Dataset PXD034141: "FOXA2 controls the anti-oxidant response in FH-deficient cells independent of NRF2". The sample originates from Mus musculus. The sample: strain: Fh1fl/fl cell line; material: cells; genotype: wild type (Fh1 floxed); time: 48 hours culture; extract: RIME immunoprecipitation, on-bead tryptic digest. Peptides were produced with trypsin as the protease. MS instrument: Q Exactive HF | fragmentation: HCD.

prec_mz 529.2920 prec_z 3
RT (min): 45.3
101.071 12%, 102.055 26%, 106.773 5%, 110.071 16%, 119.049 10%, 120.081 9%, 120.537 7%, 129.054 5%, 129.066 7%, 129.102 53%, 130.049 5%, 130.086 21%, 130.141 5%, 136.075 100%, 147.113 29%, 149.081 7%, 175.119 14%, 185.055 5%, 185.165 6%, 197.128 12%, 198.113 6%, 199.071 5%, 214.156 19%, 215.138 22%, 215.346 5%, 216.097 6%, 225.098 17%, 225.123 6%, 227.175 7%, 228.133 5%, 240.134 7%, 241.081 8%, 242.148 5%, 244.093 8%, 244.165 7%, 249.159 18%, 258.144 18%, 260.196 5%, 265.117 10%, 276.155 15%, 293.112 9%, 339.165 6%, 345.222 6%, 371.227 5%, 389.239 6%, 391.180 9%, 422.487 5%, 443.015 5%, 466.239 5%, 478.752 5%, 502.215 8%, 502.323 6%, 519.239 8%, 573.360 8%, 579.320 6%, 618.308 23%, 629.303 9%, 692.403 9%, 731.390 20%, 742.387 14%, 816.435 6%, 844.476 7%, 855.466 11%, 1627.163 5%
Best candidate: YLSHQLLIVQDEK (confident)
Modifications: none | Formula: C72H116N18O22 | Error: +1.9 ppm | Bonds covered: 8 of 12 | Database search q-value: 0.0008 | Protein: Centrosomal protein of 152 kDa (Cep152, A2AUM9) | Neutral mass: 1584.854 Da
Peak identities:
  101.071 imm. Q
  102.055 imm. E
  110.071 imm. H
  129.102 y(1)-18
  130.086 y(1)-17
  136.075 imm. Y
  147.113 y(1)
  214.156 internal QL-28
  216.097 internal QD-28
  225.098 internal SH
  227.175 internal LL
  228.133 internal VQ
  242.148 internal QL
  244.093 internal QD
  249.159 a(2)
  258.144 y(2)-18
  276.155 y(2)
  391.180 y(3)
  466.239 internal LSHQ
  502.215 y(4)-17
  519.239 y(4)
  618.308 y(5)
  629.303 b(5)
  731.390 y(6)
  742.387 b(6)
  844.476 y(7)
  855.466 b(7)